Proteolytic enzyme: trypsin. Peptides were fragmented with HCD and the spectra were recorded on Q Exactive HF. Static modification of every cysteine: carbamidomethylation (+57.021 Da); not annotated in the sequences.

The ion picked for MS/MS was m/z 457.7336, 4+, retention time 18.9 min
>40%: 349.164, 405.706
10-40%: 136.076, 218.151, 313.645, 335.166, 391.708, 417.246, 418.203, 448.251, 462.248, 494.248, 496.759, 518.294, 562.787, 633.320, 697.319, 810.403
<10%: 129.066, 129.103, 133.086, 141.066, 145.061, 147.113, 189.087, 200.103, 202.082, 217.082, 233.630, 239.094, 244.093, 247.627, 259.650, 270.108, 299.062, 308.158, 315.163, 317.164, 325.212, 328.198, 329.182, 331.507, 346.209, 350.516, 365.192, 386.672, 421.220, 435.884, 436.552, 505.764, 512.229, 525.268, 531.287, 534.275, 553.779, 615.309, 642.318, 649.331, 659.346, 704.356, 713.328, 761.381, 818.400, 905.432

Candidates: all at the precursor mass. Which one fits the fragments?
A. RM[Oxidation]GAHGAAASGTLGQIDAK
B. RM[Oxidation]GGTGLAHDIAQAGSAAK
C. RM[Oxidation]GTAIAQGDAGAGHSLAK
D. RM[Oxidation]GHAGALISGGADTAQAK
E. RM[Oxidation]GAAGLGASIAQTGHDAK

D
Matched b and y ions stand at 5 for A, 2 for B, 2 for C, 21 for D and 2 for E.

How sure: 0.99
Fragment ions:
* 129.066 = int AG
* 129.103 = y1-H2O
* 145.061 = int SG
* 147.113 = y1
* 189.087 = int DT-CO
* 200.103 = int AQ
* 202.082 = int SGG
* 217.082 = int DT
* 218.151 = y2
* 244.093 = int GAD
* 259.650 = y5++
* 308.158 = y6-H2O++
* 313.645 = b6++
* 317.164 = y6++
* 328.198 = y3-H2O
* 329.182 = y3-NH3
* 346.209 = y3
* 349.164 = b7++
* 405.706 = b8++
* 417.246 = y4
* 462.248 = b9++
* 496.759 = b10-H2O++
* 505.764 = b10++
* 518.294 = y5
* 525.268 = b11-H2O++
* 534.275 = b11++
* 553.779 = b12-H2O++
* 562.787 = b12++
* 615.309 = y6-H2O
* 633.320 = y6
* 697.319 = b7
* 704.356 = y7
* 761.381 = y8
* 810.403 = b8
* 818.400 = y9
* 905.432 = y10